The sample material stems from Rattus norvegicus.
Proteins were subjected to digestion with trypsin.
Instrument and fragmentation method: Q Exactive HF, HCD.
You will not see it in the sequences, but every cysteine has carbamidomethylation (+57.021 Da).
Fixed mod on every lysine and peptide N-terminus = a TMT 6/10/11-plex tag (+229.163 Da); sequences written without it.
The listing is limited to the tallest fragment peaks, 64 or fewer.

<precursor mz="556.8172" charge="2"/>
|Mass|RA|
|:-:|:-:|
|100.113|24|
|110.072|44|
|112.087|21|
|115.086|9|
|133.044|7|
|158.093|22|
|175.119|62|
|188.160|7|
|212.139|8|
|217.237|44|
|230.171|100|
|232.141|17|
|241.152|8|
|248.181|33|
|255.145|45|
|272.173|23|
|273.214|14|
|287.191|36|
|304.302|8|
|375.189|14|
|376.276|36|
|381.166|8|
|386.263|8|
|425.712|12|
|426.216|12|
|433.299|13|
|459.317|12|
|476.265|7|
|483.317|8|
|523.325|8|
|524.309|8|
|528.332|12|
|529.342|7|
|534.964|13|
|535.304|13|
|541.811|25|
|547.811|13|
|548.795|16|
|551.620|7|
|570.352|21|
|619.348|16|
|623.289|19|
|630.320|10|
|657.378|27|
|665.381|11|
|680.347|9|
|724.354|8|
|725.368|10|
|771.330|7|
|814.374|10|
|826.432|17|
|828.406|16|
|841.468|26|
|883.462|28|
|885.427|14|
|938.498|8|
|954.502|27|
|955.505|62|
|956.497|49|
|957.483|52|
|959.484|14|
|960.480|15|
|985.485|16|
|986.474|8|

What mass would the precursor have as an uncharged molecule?
1111.620 Da = 2 × (m/z − 1.00728).

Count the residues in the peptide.
It contains 9 residues.

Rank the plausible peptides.
GPVSSPSPR
Assignment confidence: almost certain, 98%
Other contenders: none

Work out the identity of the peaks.
175.119: y1, 272.173: y2, 630.320: y6, 826.432: y8, 287.191: b1, 483.317: b3, 570.352: b4, 657.378: b5, 841.468: b7, 938.498: b8, 158.093: y1-NH3, 255.145: y2-NH3, 547.811: prec-H2O++, 112.087: imm R-NH3, 230.171: whole tag

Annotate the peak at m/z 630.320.
m/z 630.320 represents y6, namely the last 6 residues (SSPSPR), charge 1+.

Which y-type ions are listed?
y1, y2, y6 and y8.

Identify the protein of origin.
Mediator of RNA polymerase II transcription subunit 26 (Med26, A0ABK0LT16), residues 358 to 366.

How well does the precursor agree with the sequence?
The error is +0.9 ppm relative to the theoretical m/z of 556.8167.